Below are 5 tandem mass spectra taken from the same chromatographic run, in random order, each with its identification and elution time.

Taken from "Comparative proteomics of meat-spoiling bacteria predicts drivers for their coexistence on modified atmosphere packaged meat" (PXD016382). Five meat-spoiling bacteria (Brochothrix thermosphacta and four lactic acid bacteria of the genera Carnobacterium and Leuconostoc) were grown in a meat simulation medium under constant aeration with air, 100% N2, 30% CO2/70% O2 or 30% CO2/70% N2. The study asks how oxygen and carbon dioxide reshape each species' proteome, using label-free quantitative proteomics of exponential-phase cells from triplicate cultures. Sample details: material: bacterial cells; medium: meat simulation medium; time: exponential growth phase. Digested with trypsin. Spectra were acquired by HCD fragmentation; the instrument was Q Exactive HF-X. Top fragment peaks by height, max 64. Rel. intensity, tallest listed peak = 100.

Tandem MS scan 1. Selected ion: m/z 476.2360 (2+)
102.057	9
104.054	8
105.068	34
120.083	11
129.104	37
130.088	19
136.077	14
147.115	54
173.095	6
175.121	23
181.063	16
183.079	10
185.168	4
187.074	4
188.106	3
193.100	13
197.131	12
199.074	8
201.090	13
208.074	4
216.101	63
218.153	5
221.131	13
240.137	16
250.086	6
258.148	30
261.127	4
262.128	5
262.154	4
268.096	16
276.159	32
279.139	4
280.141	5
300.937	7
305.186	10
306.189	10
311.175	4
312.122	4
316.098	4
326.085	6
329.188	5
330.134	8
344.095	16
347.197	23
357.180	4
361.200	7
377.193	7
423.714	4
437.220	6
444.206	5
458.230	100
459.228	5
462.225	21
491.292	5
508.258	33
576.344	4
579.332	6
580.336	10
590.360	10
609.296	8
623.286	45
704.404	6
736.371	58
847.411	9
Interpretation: SQIDAFDR
Confidence: 99%
Peaks accounted for:
- 175.121: y(1)+
- 437.220: y(3)+
- 508.258: y(4)+
- 623.286: y(5)+
- 736.371: y(6)+
- 216.101: b(2)+
- 329.188: b(3)+
- 847.411: y(7)-NH3+
- 423.714: y(7)-H2O++
- 199.074: b(2)-NH3+
- 311.175: b(3)-H2O+
- 188.106: a(2)+
- 357.180: internal-QID
- 120.083: immonium F
Recorded at 36.9 min

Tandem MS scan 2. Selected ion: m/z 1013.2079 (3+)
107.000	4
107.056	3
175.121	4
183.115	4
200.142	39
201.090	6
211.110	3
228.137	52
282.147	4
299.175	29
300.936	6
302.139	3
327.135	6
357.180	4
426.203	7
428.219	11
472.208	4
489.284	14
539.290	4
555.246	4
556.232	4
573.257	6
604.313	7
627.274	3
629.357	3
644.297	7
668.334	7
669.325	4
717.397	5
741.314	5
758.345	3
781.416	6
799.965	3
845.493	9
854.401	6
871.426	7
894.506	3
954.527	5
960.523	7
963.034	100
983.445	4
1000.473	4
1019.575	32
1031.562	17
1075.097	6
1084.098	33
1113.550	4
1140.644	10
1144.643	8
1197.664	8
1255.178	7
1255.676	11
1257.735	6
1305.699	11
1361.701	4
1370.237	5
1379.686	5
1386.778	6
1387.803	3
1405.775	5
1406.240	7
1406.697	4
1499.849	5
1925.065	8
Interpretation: NLAETDNLEIPNDVLELIADKIDSNIR
Confidence: 99%
Peaks accounted for:
- 175.121: y(1)+
- 489.284: y(4)+
- 604.313: y(5)+
- 717.397: y(6)+
- 845.493: y(7)+
- 960.523: y(8)+
- 1031.562: y(9)+
- 1144.643: y(10)+
- 1257.735: y(11)+
- 1386.778: y(12)+
- 1499.849: y(13)+
- 799.965: y(14)++
- 1925.065: y(17)+
- 963.034: y(17)++
- 1019.575: y(18)++
- 1084.098: y(19)++
- 1140.644: y(20)++
- 1197.664: y(21)++
- 1255.178: y(22)++
- 1305.699: y(23)++
- 1370.237: y(24)++
- 228.137: b(2)+
- 299.175: b(3)+
- 428.219: b(4)+
- 644.297: b(6)+
- 758.345: b(7)+
- 871.426: b(8)+
- 1000.473: b(9)+
- 1113.550: b(10)+
- 954.527: y(17)-NH3++
- 1075.097: y(19)-H2O++
- 1361.701: y(24)-NH3++
- 211.110: b(2)-NH3+
- 282.147: b(3)-NH3+
- 627.274: b(6)-NH3+
- 741.314: b(7)-NH3+
- 854.401: b(8)-NH3+
- 983.445: b(9)-NH3+
- 200.142: a(2)+
- 201.090: internal-AE
- 302.139: internal-AET
- 327.135: internal-PND
- 357.180: internal-NLE
- 426.203: internal-PNDV
- 472.208: internal-DNLE
- 539.290: internal-PNDVL
- 668.334: internal-PNDVLE
- 1255.676: y(22)++ isotope
Recorded at 69.3 min

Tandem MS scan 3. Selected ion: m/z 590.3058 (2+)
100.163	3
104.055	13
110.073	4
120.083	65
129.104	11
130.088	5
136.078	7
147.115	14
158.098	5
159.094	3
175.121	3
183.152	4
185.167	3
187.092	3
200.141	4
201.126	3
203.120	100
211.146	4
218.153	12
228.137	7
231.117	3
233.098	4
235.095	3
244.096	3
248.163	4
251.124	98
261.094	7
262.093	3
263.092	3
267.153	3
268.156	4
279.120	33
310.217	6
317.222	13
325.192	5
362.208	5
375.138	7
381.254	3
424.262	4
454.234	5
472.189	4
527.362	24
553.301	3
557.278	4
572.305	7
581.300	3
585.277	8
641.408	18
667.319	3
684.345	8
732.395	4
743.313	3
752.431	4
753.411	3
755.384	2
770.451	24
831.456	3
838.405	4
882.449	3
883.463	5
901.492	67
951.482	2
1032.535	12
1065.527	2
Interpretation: FMMENPIVAK
Confidence: 99%
Peaks accounted for:
- 147.115: y(1)+
- 218.153: y(2)+
- 317.222: y(3)+
- 527.362: y(5)+
- 641.408: y(6)+
- 770.451: y(7)+
- 901.492: y(8)+
- 1032.535: y(9)+
- 279.120: b(2)+
- 129.104: y(1)-H2O+
- 130.088: y(1)-NH3+
- 200.141: y(2)-H2O+
- 201.126: y(2)-NH3+
- 251.124: a(2)+
- 581.300: p-H2O++
- 183.152: internal-PI-CO
- 211.146: internal-PI
- 233.098: internal-ME-CO
- 235.095: internal-MM-CO
- 244.096: internal-EN
- 261.094: internal-ME
- 263.092: internal-MM
- 310.217: internal-PIV
- 325.192: internal-NPI
- 375.138: internal-MEN
- 381.254: internal-PIVA
- 424.262: internal-NPIV
- 454.234: internal-ENPI
- 472.189: internal-MENP
- 104.055: immonium M
- 120.083: immonium F
Recorded at 49.3 min

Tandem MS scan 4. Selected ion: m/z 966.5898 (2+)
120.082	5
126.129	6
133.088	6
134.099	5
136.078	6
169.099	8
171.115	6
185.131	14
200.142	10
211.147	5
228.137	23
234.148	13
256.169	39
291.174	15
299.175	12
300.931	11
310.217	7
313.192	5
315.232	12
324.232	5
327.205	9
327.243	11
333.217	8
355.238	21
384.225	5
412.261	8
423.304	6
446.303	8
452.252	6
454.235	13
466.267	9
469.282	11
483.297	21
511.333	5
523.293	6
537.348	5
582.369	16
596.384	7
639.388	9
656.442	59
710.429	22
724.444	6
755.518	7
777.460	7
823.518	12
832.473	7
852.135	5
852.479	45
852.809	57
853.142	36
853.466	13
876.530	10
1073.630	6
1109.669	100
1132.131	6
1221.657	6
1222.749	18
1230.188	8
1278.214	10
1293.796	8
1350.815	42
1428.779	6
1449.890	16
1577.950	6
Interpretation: ALAVQVGALPQEVPILVSK
Confidence: 99%
Peaks accounted for:
- 234.148: y(2)+
- 333.217: y(3)+
- 446.303: y(4)+
- 656.442: y(6)+
- 755.518: y(7)+
- 1109.669: y(10)+
- 1222.749: y(11)+
- 1293.796: y(12)+
- 1350.815: y(13)+
- 1449.890: y(14)+
- 1577.950: y(15)+
- 185.131: b(2)+
- 256.169: b(3)+
- 355.238: b(4)+
- 483.297: b(5)+
- 582.369: b(6)+
- 639.388: b(7)+
- 710.429: b(8)+
- 823.518: b(9)+
- 466.267: b(5)-NH3+
- 327.243: a(4)+
- 171.115: internal-AV
- 200.142: internal-VQ-CO
- 211.147: internal-LP
- 228.137: internal-VQ
- 299.175: internal-AVQ
- 310.217: internal-VPI
- 324.232: internal-PIL
- 327.205: internal-VQV
- 412.261: internal-LAVQ
- 423.304: internal-VPIL
- 454.235: internal-PQEV
Recorded at 60.0 min

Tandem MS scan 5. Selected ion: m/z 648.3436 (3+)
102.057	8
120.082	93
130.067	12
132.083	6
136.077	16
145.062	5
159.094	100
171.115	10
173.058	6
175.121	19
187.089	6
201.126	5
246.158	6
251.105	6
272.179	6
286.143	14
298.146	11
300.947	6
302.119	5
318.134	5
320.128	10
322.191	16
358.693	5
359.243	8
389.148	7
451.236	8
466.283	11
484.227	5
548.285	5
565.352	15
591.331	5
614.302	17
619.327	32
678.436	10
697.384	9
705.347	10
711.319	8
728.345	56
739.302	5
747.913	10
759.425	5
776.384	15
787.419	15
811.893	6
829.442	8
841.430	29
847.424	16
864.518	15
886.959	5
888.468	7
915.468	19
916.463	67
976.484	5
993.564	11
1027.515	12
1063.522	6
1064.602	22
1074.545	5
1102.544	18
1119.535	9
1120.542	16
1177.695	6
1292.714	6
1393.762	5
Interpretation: IGDYTTDIAEWIVYKR
Confidence: 99%
Peaks accounted for:
- 175.121: y(1)+
- 466.283: y(3)+
- 565.352: y(4)+
- 678.436: y(5)+
- 864.518: y(6)+
- 993.564: y(7)+
- 1064.602: y(8)+
- 1177.695: y(9)+
- 1292.714: y(10)+
- 1393.762: y(11)+
- 697.384: y(11)++
- 747.913: y(12)++
- 829.442: y(13)++
- 886.959: y(14)++
- 915.468: y(15)++
- 171.115: b(2)+
- 286.143: b(3)+
- 318.134: internal-TTD
- 102.057: immonium E
- 136.077: immonium Y
- 159.094: immonium W
Recorded at 58.6 min